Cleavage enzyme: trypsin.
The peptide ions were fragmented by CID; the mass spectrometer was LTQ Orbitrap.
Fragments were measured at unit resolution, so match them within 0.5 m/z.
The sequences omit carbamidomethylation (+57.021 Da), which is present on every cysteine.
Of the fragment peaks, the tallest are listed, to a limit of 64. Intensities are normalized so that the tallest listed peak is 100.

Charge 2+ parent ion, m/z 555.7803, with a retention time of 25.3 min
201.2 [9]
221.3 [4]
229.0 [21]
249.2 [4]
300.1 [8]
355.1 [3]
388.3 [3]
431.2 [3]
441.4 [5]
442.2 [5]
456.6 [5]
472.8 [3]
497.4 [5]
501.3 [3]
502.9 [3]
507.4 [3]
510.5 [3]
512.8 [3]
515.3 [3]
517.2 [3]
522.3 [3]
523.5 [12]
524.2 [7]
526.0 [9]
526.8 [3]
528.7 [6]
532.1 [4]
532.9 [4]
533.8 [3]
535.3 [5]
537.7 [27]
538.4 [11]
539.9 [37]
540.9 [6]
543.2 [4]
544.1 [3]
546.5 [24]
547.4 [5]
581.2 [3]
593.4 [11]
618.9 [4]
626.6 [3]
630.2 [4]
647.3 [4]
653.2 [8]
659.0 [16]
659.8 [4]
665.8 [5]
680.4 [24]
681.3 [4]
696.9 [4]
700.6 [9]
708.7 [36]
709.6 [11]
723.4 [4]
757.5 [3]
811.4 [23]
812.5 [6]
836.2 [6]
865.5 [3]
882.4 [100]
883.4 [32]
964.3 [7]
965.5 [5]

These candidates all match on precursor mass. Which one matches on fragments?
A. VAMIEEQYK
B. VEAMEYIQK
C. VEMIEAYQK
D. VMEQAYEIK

Answer: B (VEAMEYIQK).

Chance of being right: 0.99
Peak annotations:
- y3, 388.3
- y5, 680.4
- y6, 811.4
- y7, 882.4
- b2, 229.0
- b3, 300.1
- b4, 431.2
- b6, 723.4
- b7, 836.2
- a2, 201.2
- parent-H2O++, 546.5
- y5 13C, 681.3
- y6 13C, 812.5
- y7 13C, 883.4